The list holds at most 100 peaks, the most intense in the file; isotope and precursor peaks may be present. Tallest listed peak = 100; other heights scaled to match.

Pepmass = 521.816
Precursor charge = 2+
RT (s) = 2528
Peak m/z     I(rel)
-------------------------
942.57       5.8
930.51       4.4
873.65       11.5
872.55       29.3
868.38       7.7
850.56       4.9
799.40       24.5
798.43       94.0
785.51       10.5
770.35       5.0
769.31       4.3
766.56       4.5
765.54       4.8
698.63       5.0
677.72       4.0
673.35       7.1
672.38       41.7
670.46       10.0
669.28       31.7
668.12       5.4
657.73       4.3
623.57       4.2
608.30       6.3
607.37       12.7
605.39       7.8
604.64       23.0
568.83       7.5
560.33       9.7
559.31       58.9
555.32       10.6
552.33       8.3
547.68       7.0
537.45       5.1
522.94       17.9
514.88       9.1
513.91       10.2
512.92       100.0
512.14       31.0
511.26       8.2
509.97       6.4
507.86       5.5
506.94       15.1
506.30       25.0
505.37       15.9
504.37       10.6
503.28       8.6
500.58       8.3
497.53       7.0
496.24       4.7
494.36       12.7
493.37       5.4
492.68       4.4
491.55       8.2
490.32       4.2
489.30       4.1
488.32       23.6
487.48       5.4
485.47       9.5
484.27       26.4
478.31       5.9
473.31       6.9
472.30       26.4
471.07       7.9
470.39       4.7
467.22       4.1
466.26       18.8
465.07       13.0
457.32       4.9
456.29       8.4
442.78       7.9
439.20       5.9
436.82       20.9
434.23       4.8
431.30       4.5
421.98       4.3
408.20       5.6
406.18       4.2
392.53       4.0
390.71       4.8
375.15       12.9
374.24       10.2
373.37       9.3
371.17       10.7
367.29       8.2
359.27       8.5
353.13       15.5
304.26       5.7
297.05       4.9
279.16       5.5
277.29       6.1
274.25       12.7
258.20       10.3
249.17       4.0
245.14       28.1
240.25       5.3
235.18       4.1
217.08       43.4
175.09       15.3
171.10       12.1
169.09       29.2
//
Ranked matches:
1. AVSLLADVVR	0.99
Mods: none; Molecular formula: C46H83N13O14; Calculated monoisotopic mass: 1041.6182 Da; Explained intensity: 37%; Backbone bonds with an ion: 8 of 9; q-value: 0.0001; Precursor neutral mass: 1041.617 Da
What each peak is: 512.92 -> precursor-H2O^2+, 559.31 -> y5, 672.38 -> y6, 872.55 -> y8, 484.27 -> b5, 488.32 -> y4, 436.82 -> y8^2+, 466.26 -> b5-H2O, 353.13 -> b4-H2O, 175.09 -> y1, 274.25 -> y2, 171.10 -> b2, 873.65 -> y8 isotope, 371.17 -> b4, 555.32 -> b6, 785.51 -> y7, 258.20 -> b3, 560.33 -> y5 isotope, 485.47 -> b5 isotope, 373.37 -> y3, 456.29 -> a5, 673.35 -> y6 isotope, 850.56 -> b9-H2O, 467.22 -> b5-H2O isotope, 489.30 -> y4 isotope

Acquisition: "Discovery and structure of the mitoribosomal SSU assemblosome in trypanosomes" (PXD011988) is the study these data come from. Sample source (organism): Trypanosoma brucei brucei TREU927. The digest was prepared with trypsin. Spectrometer: LTQ Orbitrap Elite. Low-resolution MS/MS; allow 0.5 m/z on fragment masses.